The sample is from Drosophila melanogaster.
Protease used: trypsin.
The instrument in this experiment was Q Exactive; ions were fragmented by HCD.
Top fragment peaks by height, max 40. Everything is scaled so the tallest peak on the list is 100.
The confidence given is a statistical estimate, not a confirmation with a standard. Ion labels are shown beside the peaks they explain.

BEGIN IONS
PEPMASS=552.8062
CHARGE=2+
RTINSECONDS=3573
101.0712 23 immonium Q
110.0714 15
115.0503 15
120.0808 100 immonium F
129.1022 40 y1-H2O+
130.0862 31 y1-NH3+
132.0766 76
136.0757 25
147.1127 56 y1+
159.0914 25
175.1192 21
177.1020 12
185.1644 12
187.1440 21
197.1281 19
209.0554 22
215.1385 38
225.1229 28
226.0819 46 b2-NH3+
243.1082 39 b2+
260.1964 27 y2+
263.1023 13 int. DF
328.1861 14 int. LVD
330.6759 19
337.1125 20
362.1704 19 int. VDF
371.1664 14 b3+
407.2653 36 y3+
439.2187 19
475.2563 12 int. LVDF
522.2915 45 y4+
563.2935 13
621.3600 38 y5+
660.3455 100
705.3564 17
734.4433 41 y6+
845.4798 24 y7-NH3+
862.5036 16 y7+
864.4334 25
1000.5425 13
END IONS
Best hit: NQQLVDFLK
Probability correct: 99%
Modified residues: none
Chemical formula: C50H81N13O15
Calculated monoisotopic mass: 1103.5975 Da
Matched intensity: 53%
Bonds covered: 7 of 8
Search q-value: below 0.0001
Protein's organism: Drosophila melanogaster
Neutral mass: 1103.598 Da
Order not shown by the fragments: N1-Q2